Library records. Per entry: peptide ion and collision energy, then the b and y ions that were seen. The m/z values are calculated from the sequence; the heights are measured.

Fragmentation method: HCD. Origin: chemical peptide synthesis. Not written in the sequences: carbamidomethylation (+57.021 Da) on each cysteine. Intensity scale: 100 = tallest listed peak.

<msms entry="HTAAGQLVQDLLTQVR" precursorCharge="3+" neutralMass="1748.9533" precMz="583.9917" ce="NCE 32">
<masses>175.1190 239.1139 274.1874 283.6377 340.1797 381.1881 389.7140 402.2459 438.2096 503.2936 511.2567 536.3115 566.2681 567.7988 616.3777 679.3522 729.4617 778.4206 844.4887 972.5472 1021.5061 1071.6157 1134.5902</masses>
<heights>19 7 14 13 15 9 11 15 8 65 7 14 100 2 56 90 34 30 55 77 20 9 6</heights>
<ion>"y1" "b2" "y2" "b6²⁺" "b7²⁺" "b4" "b8²⁺" "y3" "b5" "y4" "b10²⁺" "y9²⁺" "b6" "b11²⁺" "y5" "b7" "y6" "b8" "y7" "y8" "b10" "y9" "b11"</ion>
</msms>

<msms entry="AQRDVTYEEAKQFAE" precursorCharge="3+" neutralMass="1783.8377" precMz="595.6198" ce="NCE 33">
<masses>148.0604 200.1030 219.0975 236.1192 285.6534 336.1772 356.2041 366.1660 417.7089 471.2310 482.2302 494.2245 546.7515 570.2994 622.3195 646.3175 671.3471 693.3566 710.3468 783.8810 819.3995 822.3992 834.4105 951.4418 963.4531 1092.4956 1114.5051 1163.5327 1291.6277</masses>
<heights>100 5 33 3 2 8 6 3 7 19 6 5 5 29 18 4 60 21 38 20 4 16 30 9 21 16 2 22 8</heights>
<ion>"y1" "b2" "y2" "b4²⁺" "b5²⁺" "b6²⁺" "b3" "y3" "b7²⁺" "b4" "b8²⁺" "y4" "b9²⁺" "b5" "y5" "b11²⁺" "b6" "y6" "b12²⁺" "b13²⁺" "b14²⁺" "y7" "b7" "y8" "b8" "b9" "y9" "b10" "b11"</ion>
</msms>

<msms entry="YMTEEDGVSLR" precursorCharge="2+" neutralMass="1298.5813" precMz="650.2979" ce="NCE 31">
<masses>175.1190 288.2030 295.1111 375.2350 396.1588 452.7222 474.3035 503.2460 525.2014 531.3250 568.7662 646.3519 654.2440 769.2709 775.3945 904.4371 1005.4847 1136.5253</masses>
<heights>6 2 22 14 6 1 3 2 1 33 1 23 1 1 38 30 100 11</heights>
<ion>"y1" "y2" "b2" "y3" "b3" "y8²⁺" "y4" "y9²⁺" "b4" "y5" "y10²⁺" "y6" "b5" "b6" "y7" "y8" "y9" "y10"</ion>
</msms>

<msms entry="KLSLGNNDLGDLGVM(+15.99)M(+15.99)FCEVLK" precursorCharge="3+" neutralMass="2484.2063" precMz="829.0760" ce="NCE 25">
<masses>147.1128 242.1863 260.1969 329.2183 359.2653 421.7220 442.3024 471.7248 488.3079 545.2425 564.2882 594.7767 620.8303 623.2875 648.3385 649.3409 679.8295 698.8752 727.4097 772.3929 795.4069 842.4366 845.9106 919.4448 942.4423 955.5208 999.4601 1012.5422 1063.9814 1089.4778 1113.5156 1127.5691 1188.5461 1240.6532 1245.5676 1297.6747 1396.7430 1530.7001</masses>
<heights>37 4 38 3 14 8 9 6 10 71 24 22 8 25 32 24 24 12 4 19 26 33 8 8 51 17 9 10 9 100 6 83 16 36 51 48 29 6</heights>
<ion>"y1" "b2" "y2" "b3" "y3" "b8²⁺" "b4" "y7²⁺" "y4" "y8²⁺" "b11²⁺" "y9²⁺" "b12²⁺" "y10²⁺" "y5" "b13²⁺" "y11²⁺" "b14²⁺" "b7" "b15²⁺" "y6" "b8" "b16²⁺" "b17²⁺" "y7" "b9" "b18²⁺" "b10" "b19²⁺" "y8" "b20²⁺" "b11" "y9" "b12" "y10" "b13" "b14" "y13"</ion>
</msms>

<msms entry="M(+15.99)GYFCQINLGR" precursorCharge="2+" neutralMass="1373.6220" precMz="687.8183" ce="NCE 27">
<masses>175.1190 205.0641 232.1404 345.2245 368.1275 430.7240 459.2674 504.2582 515.1959 572.3515 585.7899 614.3006 675.2265 700.4100 803.2851 860.4407 916.3692 1007.5091 1030.4121 1143.4962 1170.5724 1227.5939</masses>
<heights>6 36 35 17 89 8 56 9 8 34 8 1 4 38 4 79 5 100 3 4 15 12</heights>
<ion>"y1" "b2" "y2" "y3" "b3" "y7²⁺" "y4" "y8²⁺" "b4" "y5" "y9²⁺" "y10²⁺" "b5" "y6" "b6" "y7" "b7" "y8" "b8" "b9" "y9" "y10"</ion>
</msms>

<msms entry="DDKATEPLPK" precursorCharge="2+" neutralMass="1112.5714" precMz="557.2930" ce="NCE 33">
<masses>147.1128 231.0612 244.1656 330.6454 357.2496 359.1561 379.1718 430.1932 442.2660 454.3024 499.7795 531.2409 583.3450 660.2835 684.3926 755.4298 757.3363 870.4203 883.5247</masses>
<heights>16 3 100 1 2 6 4 11 23 21 21 3 4 13 19 32 2 16 3</heights>
<ion>"y1" "b2" "y2" "b6²⁺" "y3" "b3" "b7²⁺" "b4" "y8²⁺" "y4" "y9²⁺" "b5" "y5" "b6" "y6" "y7" "b7" "b8" "y8"</ion>
</msms>

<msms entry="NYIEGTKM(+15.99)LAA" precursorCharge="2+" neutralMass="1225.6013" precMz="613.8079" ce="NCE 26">
<masses>161.0921 278.1135 391.1976 421.2115 475.2548 477.2235 533.7655 549.3065 556.7864 569.2841 650.3542 678.3093 707.3756 806.4043 836.4182 949.5023 953.4397 1066.5238 1137.5609</masses>
<heights>24 100 70 4 5 27 14 11 2 8 6 8 49 15 83 82 31 24 2</heights>
<ion>"y2" "b2" "b3" "y4" "y9²⁺" "b8²⁺" "b9²⁺" "y5" "y10²⁺" "b10²⁺" "y6" "b6" "y7" "b7" "y8" "y9" "b8" "b9" "b10"</ion>
</msms>

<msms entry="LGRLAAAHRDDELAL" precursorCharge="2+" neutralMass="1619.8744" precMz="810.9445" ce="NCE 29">
<masses>327.2083 327.2139 473.7883 531.3018 588.8152 653.3365 709.8786 725.8917 745.3972 754.4024 1181.5909 1294.6750</masses>
<heights>9 9 12 55 100 31 16 10 31 93 8 10</heights>
<ion>"b7²⁺" "b3" "b9²⁺" "b10²⁺" "b11²⁺" "b12²⁺" "b13²⁺" "y13²⁺" "b14²⁺" "y14²⁺" "y11" "y12"</ion>
</msms>

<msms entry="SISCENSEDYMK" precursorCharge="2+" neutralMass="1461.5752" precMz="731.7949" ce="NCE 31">
<masses>147.1128 201.1234 278.1533 288.1554 441.2166 556.2435 588.2208 631.7368 685.2861 772.3182 886.3611 1015.4037 1175.4343 1262.4664</masses>
<heights>16 43 17 9 21 21 11 6 12 27 47 54 25 100</heights>
<ion>"y1" "b2" "y2" "b3" "y3" "y4" "y9²⁺" "y10²⁺" "y5" "y6" "y7" "y8" "y9" "y10"</ion>
</msms>

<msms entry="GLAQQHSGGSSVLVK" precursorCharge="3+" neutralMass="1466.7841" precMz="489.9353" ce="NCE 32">
<masses>147.1128 171.1128 242.1499 246.1812 359.2653 462.2201 485.7694 549.7988 613.8280 649.3466 746.4407 833.4727 970.5316 1098.5902</masses>
<heights>34 45 8 16 7 3 18 7 9 100 10 20 8 4</heights>
<ion>"y1" "b2" "b3" "y2" "y3" "b10²⁺" "y10²⁺" "y11²⁺" "y12²⁺" "y13²⁺" "y8" "y9" "y10" "y11"</ion>
</msms>

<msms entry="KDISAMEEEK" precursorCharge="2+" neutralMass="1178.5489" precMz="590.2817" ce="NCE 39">
<masses>147.1128 244.1292 258.1448 276.1554 357.2133 388.1864 405.1980 444.2453 515.2824 517.2289 534.2406 646.3229 665.2811 736.3182 775.3655 823.3502 904.4081 936.4343 1033.4507 1051.4612</masses>
<heights>84 66 100 64 24 7 42 8 13 4 51 13 44 36 15 81 8 37 8 40</heights>
<ion>"y1" "b2" "b5²⁺" "y2" "b3" "b7²⁺" "y3" "b4" "b5" "b9²⁺" "y4" "b6" "y5" "y6" "b7" "y7" "b8" "y8" "b9" "y9"</ion>
</msms>

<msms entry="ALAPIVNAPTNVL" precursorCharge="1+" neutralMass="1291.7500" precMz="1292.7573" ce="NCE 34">
<masses>132.1019 185.1284 231.1703 256.1656 345.2133 353.2183 446.2609 466.3024 543.3137 565.3708 614.3508 728.3937 750.4509 827.4622 1037.5990</masses>
<heights>1 19 3 26 9 41 5 27 100 22 30 2 29 2 5</heights>
<ion>"y1" "b2" "y2" "b3" "y3" "b4" "y4" "b5" "y5" "b6" "y6" "y7" "b8" "y8" "y10"</ion>
</msms>

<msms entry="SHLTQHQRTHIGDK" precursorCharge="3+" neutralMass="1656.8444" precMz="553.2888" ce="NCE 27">
<masses>147.1128 225.0982 262.1397 319.1612 338.1823 413.7301 432.2453 477.7594 545.2811 546.2889 610.3182 613.8105 660.8420 670.3519 670.3525 698.8633 704.3475 717.3840 756.3767</masses>
<heights>6 38 1 5 9 1 3 1 1 5 4 7 35 4 4 3 1 100 17</heights>
<ion>"y1" "b2" "y2" "y3" "b3" "y7²⁺" "y4" "y8²⁺" "b9²⁺" "y9²⁺" "y10²⁺" "b10²⁺" "y11²⁺" "y6" "b11²⁺" "b12²⁺" "b6" "y12²⁺" "b13²⁺"</ion>
</msms>